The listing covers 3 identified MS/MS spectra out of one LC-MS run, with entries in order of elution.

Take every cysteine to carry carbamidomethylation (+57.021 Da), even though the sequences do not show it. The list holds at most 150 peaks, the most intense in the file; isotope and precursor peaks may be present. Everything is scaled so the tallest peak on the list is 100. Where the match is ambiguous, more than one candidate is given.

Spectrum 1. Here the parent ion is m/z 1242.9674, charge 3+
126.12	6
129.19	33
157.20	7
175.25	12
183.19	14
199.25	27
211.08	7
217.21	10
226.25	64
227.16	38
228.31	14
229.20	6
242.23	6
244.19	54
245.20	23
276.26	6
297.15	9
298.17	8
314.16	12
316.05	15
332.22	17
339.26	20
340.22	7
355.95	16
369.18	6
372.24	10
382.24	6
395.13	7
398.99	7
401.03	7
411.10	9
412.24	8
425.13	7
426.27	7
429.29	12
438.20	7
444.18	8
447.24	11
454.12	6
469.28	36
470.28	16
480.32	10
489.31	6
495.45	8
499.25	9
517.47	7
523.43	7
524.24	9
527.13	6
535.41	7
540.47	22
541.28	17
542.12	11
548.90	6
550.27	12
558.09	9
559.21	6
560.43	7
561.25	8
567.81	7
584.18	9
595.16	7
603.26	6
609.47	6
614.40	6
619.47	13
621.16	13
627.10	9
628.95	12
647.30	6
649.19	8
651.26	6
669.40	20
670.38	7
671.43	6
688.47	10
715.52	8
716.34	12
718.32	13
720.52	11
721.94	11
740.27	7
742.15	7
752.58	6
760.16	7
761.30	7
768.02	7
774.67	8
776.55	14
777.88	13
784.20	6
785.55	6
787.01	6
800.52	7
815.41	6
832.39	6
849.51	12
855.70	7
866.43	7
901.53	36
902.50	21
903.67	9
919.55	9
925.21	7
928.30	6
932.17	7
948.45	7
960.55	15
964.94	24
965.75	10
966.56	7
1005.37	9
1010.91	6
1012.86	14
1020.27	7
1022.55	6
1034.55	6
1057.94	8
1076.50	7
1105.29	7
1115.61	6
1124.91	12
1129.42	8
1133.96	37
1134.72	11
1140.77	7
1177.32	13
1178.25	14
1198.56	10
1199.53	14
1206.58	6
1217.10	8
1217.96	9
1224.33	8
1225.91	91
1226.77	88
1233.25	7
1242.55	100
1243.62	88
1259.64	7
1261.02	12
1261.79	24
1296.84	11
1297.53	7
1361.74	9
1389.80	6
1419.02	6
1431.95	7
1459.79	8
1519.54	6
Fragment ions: 129.19 -> y1-H2O, 199.25 -> a2, 244.19 -> y2, 372.24 -> y3, 469.28 -> y4, 540.47 -> y5, 669.40 -> y6, 670.38 -> y6 iso1, 1133.96 -> y21^2, 1177.32 -> y22^2, 1225.91 -> y23^2, 1296.84 -> y25^2, 1361.74 -> y26^2
Matches:
1) LLEDSDSEDEAAPSPLQPALRPNPTAILDEAPKPK picked at isotope +2	very likely, 90%
PTMs: none
Explained intensity: 19%
Source protein: Splicing factor YJU2 (YJU2, Q9BW85)
Protein positions: 207-241

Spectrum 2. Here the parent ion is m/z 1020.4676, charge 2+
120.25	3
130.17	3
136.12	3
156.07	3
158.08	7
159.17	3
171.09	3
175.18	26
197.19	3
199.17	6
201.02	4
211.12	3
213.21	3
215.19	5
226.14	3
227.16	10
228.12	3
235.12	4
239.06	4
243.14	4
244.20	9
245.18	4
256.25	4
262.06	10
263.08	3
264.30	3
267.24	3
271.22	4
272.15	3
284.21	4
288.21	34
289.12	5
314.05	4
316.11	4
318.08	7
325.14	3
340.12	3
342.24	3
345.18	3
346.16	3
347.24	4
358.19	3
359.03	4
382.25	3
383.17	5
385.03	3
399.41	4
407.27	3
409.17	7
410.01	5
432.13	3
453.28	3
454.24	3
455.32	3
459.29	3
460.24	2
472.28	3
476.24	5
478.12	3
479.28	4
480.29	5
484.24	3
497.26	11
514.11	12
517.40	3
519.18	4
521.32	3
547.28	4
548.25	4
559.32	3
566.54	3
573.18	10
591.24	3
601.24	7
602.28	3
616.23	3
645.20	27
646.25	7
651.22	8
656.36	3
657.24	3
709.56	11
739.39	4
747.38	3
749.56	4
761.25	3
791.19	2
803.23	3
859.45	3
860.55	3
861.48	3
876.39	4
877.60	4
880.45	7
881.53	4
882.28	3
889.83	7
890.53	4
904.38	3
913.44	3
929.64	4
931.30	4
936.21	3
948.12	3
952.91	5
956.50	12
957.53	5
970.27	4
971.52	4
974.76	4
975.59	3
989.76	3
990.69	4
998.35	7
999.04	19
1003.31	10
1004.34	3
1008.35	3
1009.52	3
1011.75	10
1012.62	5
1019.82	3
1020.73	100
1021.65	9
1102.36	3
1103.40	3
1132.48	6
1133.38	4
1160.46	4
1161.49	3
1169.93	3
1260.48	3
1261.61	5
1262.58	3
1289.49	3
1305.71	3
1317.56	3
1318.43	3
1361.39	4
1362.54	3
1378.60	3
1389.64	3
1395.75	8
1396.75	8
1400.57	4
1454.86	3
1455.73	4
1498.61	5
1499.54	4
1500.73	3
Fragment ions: 158.08 -> y1-NH3, 175.18 -> y1, 262.06 -> b2, 288.21 -> y2, 409.17 -> b3, 497.26 -> y4-NH3, 514.11 -> y4, 645.20 -> b5, 646.25 -> b5 iso1, 651.22 -> y5, 880.45 -> y7, 881.53 -> y7 iso1, 1009.52 -> y8, 1160.46 -> b9, 1161.49 -> b9 iso1, 1378.60 -> y11-NH3, 1389.64 -> b11, 1395.75 -> y11, 1396.75 -> y11 iso1
Matches:
1) TCFVDCLIEQTHPEIR plus a sodium ion in place of a proton (+21.982 Da), site not determined	very likely, 90%
Source protein: 116 kDa U5 small nuclear ribonucleoprotein component (EFTUD2, Q15029)
Protein positions: 143-158

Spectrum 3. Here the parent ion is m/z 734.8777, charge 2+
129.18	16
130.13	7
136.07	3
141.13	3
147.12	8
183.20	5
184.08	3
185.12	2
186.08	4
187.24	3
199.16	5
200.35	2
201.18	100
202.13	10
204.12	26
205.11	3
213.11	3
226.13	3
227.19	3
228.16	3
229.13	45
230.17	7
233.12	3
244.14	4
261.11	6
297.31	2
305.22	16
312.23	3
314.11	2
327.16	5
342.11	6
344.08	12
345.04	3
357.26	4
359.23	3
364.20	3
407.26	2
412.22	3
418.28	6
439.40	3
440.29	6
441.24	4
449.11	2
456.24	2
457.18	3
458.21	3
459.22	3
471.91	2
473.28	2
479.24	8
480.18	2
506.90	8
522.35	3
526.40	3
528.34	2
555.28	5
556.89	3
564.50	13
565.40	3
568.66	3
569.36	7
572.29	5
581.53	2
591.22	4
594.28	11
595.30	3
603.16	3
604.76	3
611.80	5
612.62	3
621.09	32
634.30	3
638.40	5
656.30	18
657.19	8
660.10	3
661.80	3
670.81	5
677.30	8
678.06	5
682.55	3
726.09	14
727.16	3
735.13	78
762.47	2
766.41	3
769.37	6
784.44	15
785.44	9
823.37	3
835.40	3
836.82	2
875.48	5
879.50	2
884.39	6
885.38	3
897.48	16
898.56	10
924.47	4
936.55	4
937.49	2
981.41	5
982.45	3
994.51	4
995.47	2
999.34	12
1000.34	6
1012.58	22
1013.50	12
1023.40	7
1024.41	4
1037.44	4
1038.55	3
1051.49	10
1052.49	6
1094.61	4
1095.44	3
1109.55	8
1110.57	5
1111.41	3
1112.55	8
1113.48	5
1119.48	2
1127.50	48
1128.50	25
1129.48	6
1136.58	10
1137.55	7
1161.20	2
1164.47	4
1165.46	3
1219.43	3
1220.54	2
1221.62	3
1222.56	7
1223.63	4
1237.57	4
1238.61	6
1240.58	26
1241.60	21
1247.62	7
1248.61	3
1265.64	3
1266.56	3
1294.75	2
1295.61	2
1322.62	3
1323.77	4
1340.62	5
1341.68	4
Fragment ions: 129.18 -> y1-H2O, 147.12 -> y1, 186.08 -> y2-H2O, 201.18 -> a2, 204.12 -> y2, 229.13 -> b2, 305.22 -> y3, 342.11 -> b3, 418.28 -> y4, 457.18 -> b4, 564.50 -> y10^2, 594.28 -> b5, 595.30 -> b5 iso1, 621.09 -> y11^2, 634.30 -> y6, 677.30 -> y12^2, 726.09 -> prec-H2O^2, 762.47 -> y7, 835.40 -> b7, 875.48 -> y8, 994.51 -> y9-H2O, 1012.58 -> y9, 1013.50 -> y9 iso1, 1051.49 -> b9, 1052.49 -> b9 iso1, 1109.55 -> y10-H2O, 1127.50 -> y10, 1128.50 -> y10 iso1, 1136.58 -> a10, 1240.58 -> y11, 1241.60 -> y11 iso1, 1247.62 -> b11-H2O, 1265.64 -> b11, 1266.56 -> b11 iso1, 1322.62 -> b12
Matches:
1) DLLDDLKSELTGK, carrying a sodium ion in place of a proton (+21.982 Da) at an undetermined site	very likely, 90%
Source protein: Annexin A5 (ANXA5, P08758)
Protein positions: 64-76

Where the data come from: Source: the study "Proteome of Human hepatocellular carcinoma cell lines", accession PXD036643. In terms of species, the sample is from Homo sapiens. Cells lysed in T-PER with sonication, FASP trypsin digestion, high-pH reversed-phase tip fractionation into six fractions; nanoLC C18 80-min gradient on Orbitrap Fusion Lumos, DDA with HCD and ion-trap MS2. Sample conditions: run type: fraction series; strain: HCCLM3; material: cultured cells; health: hepatocellular carcinoma; medium: DMEM with 10% fetal bovine serum; extract: whole-cell lysate tryptic peptides, high-pH reversed-phase fractionated; fraction: 4. Enzyme: trypsin. Ions fragmented via HCD. Fragment m/z values are accurate only to about 0.5.